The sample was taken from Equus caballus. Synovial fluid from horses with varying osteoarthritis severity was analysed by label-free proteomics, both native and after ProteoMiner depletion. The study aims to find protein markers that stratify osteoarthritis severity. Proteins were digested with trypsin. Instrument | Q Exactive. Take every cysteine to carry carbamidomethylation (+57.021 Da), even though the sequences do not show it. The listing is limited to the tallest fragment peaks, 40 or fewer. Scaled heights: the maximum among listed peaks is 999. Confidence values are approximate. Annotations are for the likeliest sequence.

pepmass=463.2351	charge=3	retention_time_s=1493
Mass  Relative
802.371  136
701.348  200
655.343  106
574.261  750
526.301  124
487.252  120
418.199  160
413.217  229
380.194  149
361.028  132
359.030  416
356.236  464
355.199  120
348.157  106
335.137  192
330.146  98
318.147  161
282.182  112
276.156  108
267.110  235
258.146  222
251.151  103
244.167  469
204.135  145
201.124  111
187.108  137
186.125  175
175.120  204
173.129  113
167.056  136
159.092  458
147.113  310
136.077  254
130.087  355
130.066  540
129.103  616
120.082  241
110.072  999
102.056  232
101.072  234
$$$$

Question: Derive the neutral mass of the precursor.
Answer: The expression (m/z − 1.00728) × 3 evaluates to 1386.683 Da.

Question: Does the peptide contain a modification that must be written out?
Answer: Negative.

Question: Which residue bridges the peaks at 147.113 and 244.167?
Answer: Taking the difference yields 97.054, in agreement with proline (P), residue mass 97.053.

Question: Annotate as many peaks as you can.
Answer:
* 147.113 = y1
* 244.167 = y2
* 487.252 = y4
* 701.348 = y6
* 574.261 = b6
* 802.371 = b8
* 129.103 = y1-H2O
* 130.087 = y1-NH3
* 355.199 = y3-NH3
* 101.072 = immonium Q

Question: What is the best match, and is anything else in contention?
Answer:
1. SRASGDLDVDQPK - very high, 99%